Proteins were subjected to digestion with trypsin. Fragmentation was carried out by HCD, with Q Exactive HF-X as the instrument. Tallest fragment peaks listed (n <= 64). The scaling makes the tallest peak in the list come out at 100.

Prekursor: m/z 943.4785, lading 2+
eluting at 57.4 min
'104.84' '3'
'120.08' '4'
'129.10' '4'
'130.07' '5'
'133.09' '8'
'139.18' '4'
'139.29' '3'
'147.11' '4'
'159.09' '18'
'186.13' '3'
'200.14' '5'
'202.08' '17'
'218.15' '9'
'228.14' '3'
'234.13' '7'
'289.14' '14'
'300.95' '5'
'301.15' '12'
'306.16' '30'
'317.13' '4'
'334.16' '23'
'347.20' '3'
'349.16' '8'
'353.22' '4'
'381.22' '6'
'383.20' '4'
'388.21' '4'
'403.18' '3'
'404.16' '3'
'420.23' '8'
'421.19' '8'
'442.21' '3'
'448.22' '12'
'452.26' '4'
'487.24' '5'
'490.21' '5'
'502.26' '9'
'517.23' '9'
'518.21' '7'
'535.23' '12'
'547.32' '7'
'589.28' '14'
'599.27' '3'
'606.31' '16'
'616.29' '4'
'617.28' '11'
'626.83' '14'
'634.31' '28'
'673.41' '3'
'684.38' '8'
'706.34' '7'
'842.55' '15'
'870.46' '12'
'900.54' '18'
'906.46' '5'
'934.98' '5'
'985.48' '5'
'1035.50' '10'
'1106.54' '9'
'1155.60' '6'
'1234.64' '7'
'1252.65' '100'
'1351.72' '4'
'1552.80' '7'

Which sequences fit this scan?
- WFSNVPGLDWHSLEAK: 0.99

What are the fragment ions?
y1 147.11 | y2 218.15 | y3 347.20 | y5 547.32 | y6 684.38 | y7 870.46 | y8 985.48 | y10 1155.60 | y11 1252.65 | y11²⁺ 626.83 | y12 1351.72 | y14 1552.80 | b2 334.16 | b3 421.19 | b4 535.23 | b5 634.31 | y1-H2O 129.10 | y2-H2O 200.14 | y11-H2O 1234.64 | b3-H2O 403.18 | b4-H2O 517.23 | b4-NH3 518.21 | b5-H2O 616.29 | b5-NH3 617.28 | a2 306.16 | a5 606.31 | int(SN) 202.08 | int(SNV) 301.15 | int(FSN) 349.16 | int(PGLD) 383.20 | int(FSNV) 448.22 | int(PGLDWH) 706.34 | Imm-F 120.08 | Imm-W 159.09

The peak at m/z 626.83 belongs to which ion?
What appears at m/z 626.83 is y11²⁺, namely the last 11 residues (PGLDWHSLEAK), charge 2+.